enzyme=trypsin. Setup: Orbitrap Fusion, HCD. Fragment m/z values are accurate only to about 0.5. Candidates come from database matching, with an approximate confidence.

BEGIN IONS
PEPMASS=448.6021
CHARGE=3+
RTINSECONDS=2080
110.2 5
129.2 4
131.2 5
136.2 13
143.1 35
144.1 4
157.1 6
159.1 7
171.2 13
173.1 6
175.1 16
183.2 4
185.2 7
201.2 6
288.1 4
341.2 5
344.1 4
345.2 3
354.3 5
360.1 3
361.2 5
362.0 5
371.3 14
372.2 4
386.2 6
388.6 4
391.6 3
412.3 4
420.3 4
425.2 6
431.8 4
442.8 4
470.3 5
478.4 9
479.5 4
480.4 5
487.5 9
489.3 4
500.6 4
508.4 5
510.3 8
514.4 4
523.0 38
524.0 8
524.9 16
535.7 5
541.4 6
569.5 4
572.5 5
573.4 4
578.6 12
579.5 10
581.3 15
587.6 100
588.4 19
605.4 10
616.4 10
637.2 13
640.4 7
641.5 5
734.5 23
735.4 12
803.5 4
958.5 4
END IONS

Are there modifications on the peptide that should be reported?
No modifications to list.

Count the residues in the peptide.
Its length is 12 residues.

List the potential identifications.
AVEAIRVPHPVR
Reliability: 0.99

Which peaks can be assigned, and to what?
| m/z | ion |
|---|---|
| 110.2 | imm. H |
| 143.1 | a2 |
| 171.2 | b2 |
| 175.1 | y1 |
| 371.3 | y3 |
| 372.2 | y3 13C |
| 478.4 | b9-H2O 2+ or y8-H2O 2+ |
| 487.5 | y8 2+ or b9 2+ |
| 508.4 | y4 |
| 523.0 | y9 2+ |
| 578.6 | y10-H2O 2+ |
| 587.6 | y10 2+ |
| 605.4 | y5 |
| 637.2 | y11 2+ |
| 640.4 | b6 |